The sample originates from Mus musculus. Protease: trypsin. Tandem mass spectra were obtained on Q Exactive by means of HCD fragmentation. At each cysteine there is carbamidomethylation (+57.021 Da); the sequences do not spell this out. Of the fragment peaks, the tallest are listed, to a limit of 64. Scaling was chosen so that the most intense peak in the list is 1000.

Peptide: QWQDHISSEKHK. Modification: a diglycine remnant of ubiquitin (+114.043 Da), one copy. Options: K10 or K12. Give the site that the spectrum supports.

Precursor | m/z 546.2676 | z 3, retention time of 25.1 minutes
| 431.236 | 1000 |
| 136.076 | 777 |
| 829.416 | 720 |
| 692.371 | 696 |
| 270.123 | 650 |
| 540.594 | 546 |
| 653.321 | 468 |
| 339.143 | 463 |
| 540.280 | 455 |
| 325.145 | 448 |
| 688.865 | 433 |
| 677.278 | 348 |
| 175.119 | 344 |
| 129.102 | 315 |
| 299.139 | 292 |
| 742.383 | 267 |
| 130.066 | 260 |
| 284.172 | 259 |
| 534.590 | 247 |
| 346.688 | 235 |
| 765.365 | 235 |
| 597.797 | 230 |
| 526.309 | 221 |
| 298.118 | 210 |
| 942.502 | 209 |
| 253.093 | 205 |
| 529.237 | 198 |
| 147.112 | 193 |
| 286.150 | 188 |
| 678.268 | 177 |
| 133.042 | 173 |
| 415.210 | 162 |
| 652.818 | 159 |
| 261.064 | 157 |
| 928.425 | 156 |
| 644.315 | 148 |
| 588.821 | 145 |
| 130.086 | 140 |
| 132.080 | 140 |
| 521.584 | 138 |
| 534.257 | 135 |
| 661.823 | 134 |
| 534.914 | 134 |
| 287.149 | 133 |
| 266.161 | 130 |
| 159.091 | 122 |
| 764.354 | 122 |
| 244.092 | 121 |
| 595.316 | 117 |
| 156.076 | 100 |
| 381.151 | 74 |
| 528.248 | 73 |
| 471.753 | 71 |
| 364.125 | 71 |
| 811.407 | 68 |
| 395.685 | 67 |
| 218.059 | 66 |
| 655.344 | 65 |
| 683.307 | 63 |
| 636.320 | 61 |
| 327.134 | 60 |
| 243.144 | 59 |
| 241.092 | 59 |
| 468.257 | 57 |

QWQDHISSEK[GG]HK, with K10 as the site. The ions y(1) at 147.112 and y(2) at 284.172 fit K10 and not K12.

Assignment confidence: high
Annotated peaks: 829.416 y(6); 540.594 precursor-NH3 3+; 653.321 y(10)-NH3 2+; 339.143 b(5)-H2O 2+; 540.280 y(8) 2+; 677.278 b(5)-H2O; 129.102 y(1)-H2O; 742.383 y(5); 284.172 y(2); 597.797 y(9) 2+; 526.309 y(3); 298.118 b(2)-NH3; 942.502 y(7); 147.112 y(1); 678.268 b(5)-NH3; 415.210 y(6) 2+; 652.818 y(10)-H2O 2+; 130.086 y(1)-NH3; 661.823 y(10) 2+; 287.149 a(2); 266.161 y(2)-H2O; 159.091 imm(W); 381.151 internal QDH; 471.753 y(7) 2+; 811.407 y(6)-H2O; 395.685 b(6)-H2O 2+; 655.344 y(4)